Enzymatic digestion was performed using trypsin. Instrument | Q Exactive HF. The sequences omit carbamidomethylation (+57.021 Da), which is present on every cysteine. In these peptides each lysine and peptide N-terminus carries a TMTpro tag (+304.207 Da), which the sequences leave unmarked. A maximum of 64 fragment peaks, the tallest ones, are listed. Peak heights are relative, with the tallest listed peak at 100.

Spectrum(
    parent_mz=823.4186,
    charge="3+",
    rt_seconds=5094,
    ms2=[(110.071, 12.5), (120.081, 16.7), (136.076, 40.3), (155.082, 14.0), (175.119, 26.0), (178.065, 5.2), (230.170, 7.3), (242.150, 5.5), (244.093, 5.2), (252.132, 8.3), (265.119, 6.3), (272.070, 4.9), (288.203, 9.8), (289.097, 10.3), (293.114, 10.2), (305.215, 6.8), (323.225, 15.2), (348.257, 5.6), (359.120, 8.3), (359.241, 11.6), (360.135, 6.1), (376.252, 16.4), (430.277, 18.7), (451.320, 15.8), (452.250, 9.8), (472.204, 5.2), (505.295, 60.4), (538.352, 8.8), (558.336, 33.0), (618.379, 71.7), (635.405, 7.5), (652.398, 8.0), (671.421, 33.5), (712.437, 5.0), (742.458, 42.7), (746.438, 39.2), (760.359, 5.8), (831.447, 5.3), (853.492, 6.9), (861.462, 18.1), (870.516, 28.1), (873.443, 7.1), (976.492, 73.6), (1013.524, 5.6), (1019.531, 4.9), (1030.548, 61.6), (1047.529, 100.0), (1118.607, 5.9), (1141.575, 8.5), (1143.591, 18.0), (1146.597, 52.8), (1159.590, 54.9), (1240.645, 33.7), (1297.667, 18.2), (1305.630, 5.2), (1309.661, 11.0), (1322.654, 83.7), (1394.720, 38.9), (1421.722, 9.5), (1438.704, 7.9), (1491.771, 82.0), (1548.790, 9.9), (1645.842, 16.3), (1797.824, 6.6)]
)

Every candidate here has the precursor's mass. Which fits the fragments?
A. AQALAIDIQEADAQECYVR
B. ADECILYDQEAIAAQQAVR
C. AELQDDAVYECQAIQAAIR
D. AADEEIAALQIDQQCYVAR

C: AELQDDAVYECQAIQAAIR.

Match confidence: 99%
Annotation: imm Y = 136.08, y1 = 175.12, int. LQ = 242.15, int. QD = 244.09, int. YE-CO = 265.12, y2 = 288.20, int. CQ = 289.10, int. YE = 293.11, whole tag = 305.22, a1 = 348.26, int. QDD = 359.12, y3 = 359.24, int. CQA = 360.14, b1 = 376.25, y4 = 430.28, int. LQDD = 472.20, b2 = 505.30, y5 = 558.34, b3 = 618.38, y6 = 671.42, y7 = 742.46, b4 = 746.44, y8-NH3 = 853.49, b5 = 861.46, y8 = 870.52, b6 = 976.49, y9-NH3 = 1013.52, a7 = 1019.53, y9 = 1030.55, b7 = 1047.53, a8 = 1118.61, y10-H2O = 1141.58, b8 = 1146.60, y10 = 1159.59, y11-NH3 = 1305.63, b9 = 1309.66, y11 = 1322.65, y12 = 1421.72, b10 = 1438.70, b13 = 1797.82